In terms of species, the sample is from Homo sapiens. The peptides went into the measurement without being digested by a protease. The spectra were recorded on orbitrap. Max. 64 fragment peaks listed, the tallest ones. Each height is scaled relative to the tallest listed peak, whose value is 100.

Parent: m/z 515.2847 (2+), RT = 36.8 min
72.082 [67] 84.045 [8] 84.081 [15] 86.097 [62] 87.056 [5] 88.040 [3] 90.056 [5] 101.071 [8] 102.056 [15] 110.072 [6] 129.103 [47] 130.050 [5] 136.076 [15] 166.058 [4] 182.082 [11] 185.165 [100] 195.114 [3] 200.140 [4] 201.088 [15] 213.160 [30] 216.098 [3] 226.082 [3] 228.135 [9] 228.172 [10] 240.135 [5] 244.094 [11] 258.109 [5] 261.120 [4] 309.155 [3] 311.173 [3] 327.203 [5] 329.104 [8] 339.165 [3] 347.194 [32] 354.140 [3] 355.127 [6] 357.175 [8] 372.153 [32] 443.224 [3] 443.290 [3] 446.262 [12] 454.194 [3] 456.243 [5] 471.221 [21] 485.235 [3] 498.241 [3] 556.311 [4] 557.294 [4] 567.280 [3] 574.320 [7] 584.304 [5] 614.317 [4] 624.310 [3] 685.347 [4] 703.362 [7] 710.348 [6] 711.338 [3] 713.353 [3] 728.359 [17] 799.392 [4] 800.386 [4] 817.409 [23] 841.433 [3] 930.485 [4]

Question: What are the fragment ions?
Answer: 90.06 -> y1 +A, 347.19 -> y3 +KE, 446.26 -> y4 +V, 574.32 -> y5 +Q, 703.36 -> y6 +E, 817.41 -> y7 +N, 930.49 -> y8 +L, 213.16 -> b2 +VL, 327.20 -> b3 +N, 456.24 -> b4 +E, 584.30 -> b5 +Q, 201.09 -> y2-H2O, 556.31 -> y5-H2O, 557.29 -> y5-NH3, 685.35 -> y6-H2O, 799.39 -> y7-H2O, 800.39 -> y7-NH3, 567.28 -> b5-NH3, 185.17 -> a2, 200.14 -> internal-LN-CO, 216.10 -> internal-NE-CO, 226.08 -> internal-NE-H2O, 228.14 -> internal-LN, 228.17 -> internal-VK, 244.09 -> internal-NE, 258.11 -> internal-EQ, 339.17 -> internal-LNE-H2O, 354.14 -> internal-NEQ-H2O, 357.18 -> internal-LNE, 372.15 -> internal-NEQ, 471.22 -> internal-NEQV, 485.24 -> internal-LNEQ, 72.08 -> Imm-V, 84.05 -> Imm-E-H2O, 84.08 -> Imm-K-NH3, 86.10 -> Imm-L/I, 87.06 -> Imm-N, 101.07 -> Imm-Q, 102.06 -> Imm-E

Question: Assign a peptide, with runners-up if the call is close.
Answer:
  VLNEQVKEA (99%)

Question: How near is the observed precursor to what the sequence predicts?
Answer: The calculated m/z equals 515.2824; accordingly, the error equals +4.5 ppm.

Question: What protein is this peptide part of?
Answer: Nuclear autoantigenic sperm protein (NASP, P49321), residues 620 to 628.

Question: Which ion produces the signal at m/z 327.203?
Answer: The identity of the m/z 327.203 peak is b3: the first 3 residues (VLN), charge 1+.

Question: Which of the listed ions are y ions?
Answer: y1, y3, y4, y5, y6, y7 and y8.